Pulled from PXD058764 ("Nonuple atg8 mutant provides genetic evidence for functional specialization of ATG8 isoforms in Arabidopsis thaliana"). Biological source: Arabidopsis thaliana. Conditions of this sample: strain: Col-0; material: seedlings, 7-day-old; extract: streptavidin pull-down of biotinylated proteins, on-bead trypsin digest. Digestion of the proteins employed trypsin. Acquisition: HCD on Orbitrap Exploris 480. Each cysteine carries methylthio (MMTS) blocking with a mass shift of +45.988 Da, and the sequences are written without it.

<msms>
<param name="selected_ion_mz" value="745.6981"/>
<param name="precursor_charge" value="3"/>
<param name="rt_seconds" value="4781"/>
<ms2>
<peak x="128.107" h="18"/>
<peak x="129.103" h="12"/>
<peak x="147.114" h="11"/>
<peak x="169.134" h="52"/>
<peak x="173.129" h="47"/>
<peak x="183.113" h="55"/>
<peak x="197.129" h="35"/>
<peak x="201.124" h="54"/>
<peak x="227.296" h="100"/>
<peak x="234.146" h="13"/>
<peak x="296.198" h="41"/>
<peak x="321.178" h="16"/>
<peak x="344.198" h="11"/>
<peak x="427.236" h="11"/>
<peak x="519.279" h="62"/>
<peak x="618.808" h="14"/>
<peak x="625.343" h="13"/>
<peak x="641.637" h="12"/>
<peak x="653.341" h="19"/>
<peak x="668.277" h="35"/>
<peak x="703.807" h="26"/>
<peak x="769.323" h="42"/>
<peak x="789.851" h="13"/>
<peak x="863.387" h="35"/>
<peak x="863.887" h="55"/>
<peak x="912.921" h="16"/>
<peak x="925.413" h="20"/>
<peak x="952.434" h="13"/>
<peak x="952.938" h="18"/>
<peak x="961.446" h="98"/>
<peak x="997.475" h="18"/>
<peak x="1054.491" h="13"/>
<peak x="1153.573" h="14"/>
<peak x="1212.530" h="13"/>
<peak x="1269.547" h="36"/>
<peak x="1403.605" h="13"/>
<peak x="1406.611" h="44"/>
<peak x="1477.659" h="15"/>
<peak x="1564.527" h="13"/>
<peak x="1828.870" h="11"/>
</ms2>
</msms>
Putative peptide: VTIPVFTAHGTADGVTCPTSSK
Match confidence: 0.99
Other possibilities: none
PTMs: only the fixed ones
Formula: C96H155N25O32S2
Calculated mass: 2234.0711 Da
Mass error: +0.6 ppm
Intensity explained: 78%
Backbone bonds with an ion: 16 of 21
Residues the ladder does not order: V1-T2, T11-D13, G14-V15, P18-T19
Marked peaks:
  129.103 y1-H2O
  147.114 y1
  169.134 int(PV-CO)
  173.129 a2
  183.113 b2-H2O
  197.129 int(PV)
  201.124 b2
  234.146 y2
  296.198 b3-H2O
  321.178 y3
  344.198 int(PVF)
  519.279 y5
  653.341 int(PVFTAH)
  668.277 y6
  703.807 y14²⁺
  769.323 y7
  789.851 y16²⁺
  863.387 y17²⁺
  863.887 y17²⁺+i
  912.921 y18²⁺
  925.413 y9
  952.434 y19-H2O²⁺
  952.938 y19-NH3²⁺
  961.446 y19²⁺
  1212.530 y12
  1269.547 y13
  1406.611 y14
  1477.659 y15